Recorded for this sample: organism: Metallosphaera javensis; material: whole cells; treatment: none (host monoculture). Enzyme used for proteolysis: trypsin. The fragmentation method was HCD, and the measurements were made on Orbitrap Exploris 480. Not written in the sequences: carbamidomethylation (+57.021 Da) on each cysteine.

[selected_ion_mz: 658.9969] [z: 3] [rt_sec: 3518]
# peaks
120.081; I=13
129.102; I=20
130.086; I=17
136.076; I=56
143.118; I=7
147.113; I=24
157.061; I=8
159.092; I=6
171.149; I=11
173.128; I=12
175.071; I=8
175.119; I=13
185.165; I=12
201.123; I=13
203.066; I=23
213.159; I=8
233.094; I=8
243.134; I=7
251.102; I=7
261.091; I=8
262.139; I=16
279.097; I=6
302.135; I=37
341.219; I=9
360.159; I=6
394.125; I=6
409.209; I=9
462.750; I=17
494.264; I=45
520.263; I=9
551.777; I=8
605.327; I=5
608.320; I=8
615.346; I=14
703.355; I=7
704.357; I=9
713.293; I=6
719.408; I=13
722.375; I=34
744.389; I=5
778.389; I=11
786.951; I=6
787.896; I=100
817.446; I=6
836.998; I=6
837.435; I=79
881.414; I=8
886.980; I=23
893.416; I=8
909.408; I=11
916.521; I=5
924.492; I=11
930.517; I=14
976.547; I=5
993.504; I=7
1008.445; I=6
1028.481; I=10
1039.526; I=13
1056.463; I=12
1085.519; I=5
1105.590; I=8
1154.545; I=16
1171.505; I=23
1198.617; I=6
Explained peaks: 175.119 y1, 615.346 y5, 744.389 y6, 494.264 y8²⁺, 551.777 y9²⁺, 608.320 y10²⁺, 722.375 y12²⁺, 787.896 y13²⁺, 837.435 y14²⁺, 203.066 b2, 302.135 b3, 1085.519 y9-NH3, 1198.617 y10-NH3, 175.071 a2, 185.165 int VL-CO, 213.159 int VL, 233.094 int ME-CO, 243.134 int EL, 261.091 int ME, 360.159 int VME
Best candidate: SDVVMEVLDSREPELTR
Probability: 99%
Lower-ranked matches: none
Theoretical neutral mass: 1973.9728 Da
Observed mass: 1973.969 Da